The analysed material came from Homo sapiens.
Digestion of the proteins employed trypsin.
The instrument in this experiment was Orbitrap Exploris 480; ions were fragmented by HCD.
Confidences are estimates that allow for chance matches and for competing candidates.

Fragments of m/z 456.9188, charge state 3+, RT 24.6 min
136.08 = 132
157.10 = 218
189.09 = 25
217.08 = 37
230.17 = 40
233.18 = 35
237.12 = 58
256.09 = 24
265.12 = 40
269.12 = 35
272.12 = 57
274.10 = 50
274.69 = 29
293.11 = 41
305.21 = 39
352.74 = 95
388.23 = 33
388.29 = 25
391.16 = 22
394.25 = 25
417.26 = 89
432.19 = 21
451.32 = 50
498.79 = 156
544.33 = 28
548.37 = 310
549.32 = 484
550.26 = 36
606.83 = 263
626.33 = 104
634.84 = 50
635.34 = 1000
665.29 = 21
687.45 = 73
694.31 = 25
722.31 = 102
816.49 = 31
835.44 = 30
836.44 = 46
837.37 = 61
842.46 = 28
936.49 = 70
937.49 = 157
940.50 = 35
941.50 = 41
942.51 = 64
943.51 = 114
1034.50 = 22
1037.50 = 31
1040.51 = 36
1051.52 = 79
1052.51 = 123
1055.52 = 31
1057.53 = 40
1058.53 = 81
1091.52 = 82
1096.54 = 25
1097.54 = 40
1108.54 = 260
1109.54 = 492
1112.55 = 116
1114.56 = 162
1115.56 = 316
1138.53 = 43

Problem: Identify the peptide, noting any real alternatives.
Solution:
* VGDTYERPK[+304.2071], probability 0.99

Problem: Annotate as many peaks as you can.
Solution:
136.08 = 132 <imm Y>
157.10 = 218 <b_2>
189.09 = 25 <DT-CO internal>
217.08 = 37 <DT internal>
230.17 = 40 <unassigned>
233.18 = 35 <unassigned>
237.12 = 58 <TY-CO internal>
256.09 = 24 <GDT-H2O internal>
265.12 = 40 <TY internal>
269.12 = 35 <unassigned>
272.12 = 57 <b_3>
274.10 = 50 <GDT internal>
274.69 = 29 <y_2++>
293.11 = 41 <YE internal>
305.21 = 39 <whole tag>
352.74 = 95 <y_3++>
388.23 = 33 <unassigned>
388.29 = 25 <unassigned>
391.16 = 22 <unassigned>
394.25 = 25 <unassigned>
417.26 = 89 <y_4++>
432.19 = 21 <unassigned>
451.32 = 50 <y_1>
498.79 = 156 <y_5++>
544.33 = 28 <unassigned>
548.37 = 310 <y_2>
549.32 = 484 <y_6++>
550.26 = 36 <TYER internal>
606.83 = 263 <y_7++>
626.33 = 104 <y_8-H2O++>
634.84 = 50 <unassigned>
635.34 = 1000 <y_8++>
665.29 = 21 <unassigned>
687.45 = 73 <y_3-NH3>
694.31 = 25 <unassigned>
722.31 = 102 <unassigned>
816.49 = 31 <y_4-NH3>
835.44 = 30 <unassigned>
836.44 = 46 <unassigned>
837.37 = 61 <unassigned>
842.46 = 28 <unassigned>
936.49 = 70 <unassigned>
937.49 = 157 <unassigned>
940.50 = 35 <unassigned>
941.50 = 41 <unassigned>
942.51 = 64 <unassigned>
943.51 = 114 <unassigned>
1034.50 = 22 <unassigned>
1037.50 = 31 <unassigned>
1040.51 = 36 <unassigned>
1051.52 = 79 <unassigned>
1052.51 = 123 <unassigned>
1055.52 = 31 <unassigned>
1057.53 = 40 <unassigned>
1058.53 = 81 <unassigned>
1091.52 = 82 <unassigned>
1096.54 = 25 <unassigned>
1097.54 = 40 <unassigned>
1108.54 = 260 <unassigned>
1109.54 = 492 <unassigned>
1112.55 = 116 <unassigned>
1114.56 = 162 <unassigned>
1115.56 = 316 <unassigned>
1138.53 = 43 <unassigned>